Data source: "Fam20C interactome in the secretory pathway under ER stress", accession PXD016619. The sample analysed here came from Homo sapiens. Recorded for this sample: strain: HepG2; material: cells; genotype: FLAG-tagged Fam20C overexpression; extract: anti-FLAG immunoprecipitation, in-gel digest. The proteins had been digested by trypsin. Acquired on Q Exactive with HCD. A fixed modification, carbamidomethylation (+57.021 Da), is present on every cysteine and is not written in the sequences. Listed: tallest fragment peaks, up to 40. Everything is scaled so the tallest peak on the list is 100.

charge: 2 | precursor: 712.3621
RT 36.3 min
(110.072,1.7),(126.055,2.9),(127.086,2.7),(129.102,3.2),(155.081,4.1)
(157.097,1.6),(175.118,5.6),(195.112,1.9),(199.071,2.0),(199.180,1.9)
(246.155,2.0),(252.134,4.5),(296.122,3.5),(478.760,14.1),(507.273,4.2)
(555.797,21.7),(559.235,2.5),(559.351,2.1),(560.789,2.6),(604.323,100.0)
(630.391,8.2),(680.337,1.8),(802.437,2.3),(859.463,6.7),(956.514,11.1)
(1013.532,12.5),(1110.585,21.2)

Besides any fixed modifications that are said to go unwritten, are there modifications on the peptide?
No modifications to list.

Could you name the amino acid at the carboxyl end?
R = arginine.

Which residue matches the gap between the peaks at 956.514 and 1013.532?
The peaks are 57.018 apart, matching glycine (G) with residue mass 57.021.

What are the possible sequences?
1. ESPPGPGGDASLLAR | 99%

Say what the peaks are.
{"127.086": "internal PG-CO", "155.081": "internal PG", "175.118": "y1", "195.112": "internal PP", "199.071": "b2-H2O", "246.155": "y2", "252.134": "internal PPG", "296.122": "b3-H2O", "478.760": "y10++", "507.273": "y11++", "555.797": "y12++", "559.351": "y5", "604.323": "y13++", "630.391": "y6", "802.437": "y8", "859.463": "y9", "956.514": "y10", "1013.532": "y11", "1110.585": "y12"}